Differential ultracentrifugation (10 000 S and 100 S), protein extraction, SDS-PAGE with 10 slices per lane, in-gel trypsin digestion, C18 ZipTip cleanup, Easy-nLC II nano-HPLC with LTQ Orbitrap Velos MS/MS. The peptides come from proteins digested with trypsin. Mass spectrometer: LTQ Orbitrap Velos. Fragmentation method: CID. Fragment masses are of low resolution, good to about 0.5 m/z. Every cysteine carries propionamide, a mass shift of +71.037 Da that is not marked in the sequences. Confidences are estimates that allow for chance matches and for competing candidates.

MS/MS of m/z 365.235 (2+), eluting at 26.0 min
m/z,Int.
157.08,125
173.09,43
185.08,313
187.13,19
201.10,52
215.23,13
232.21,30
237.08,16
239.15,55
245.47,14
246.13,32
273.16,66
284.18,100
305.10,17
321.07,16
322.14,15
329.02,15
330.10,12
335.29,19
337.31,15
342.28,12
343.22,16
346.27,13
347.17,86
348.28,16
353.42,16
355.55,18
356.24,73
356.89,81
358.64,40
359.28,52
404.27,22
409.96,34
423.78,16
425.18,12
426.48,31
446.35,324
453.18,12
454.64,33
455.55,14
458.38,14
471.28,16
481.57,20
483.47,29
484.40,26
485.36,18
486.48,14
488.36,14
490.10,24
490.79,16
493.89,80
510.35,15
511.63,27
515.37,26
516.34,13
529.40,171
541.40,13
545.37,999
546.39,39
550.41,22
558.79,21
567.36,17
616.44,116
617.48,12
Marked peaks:
246.13	y2+
359.28	y3+
446.35	y4+
545.37	y5+
273.16	y5++
616.44	y6+
185.08	b2+
284.18	b3+
157.08	a2+ or y1-H2O+
356.24	parent-H2O++
546.39	y5+ 13C
617.48	y6+ 13C
Interpretation: IAVSLAR, 0.99
Mods: none | Theoretical neutral mass: 728.4545 Da | Neutral mass: 728.455 Da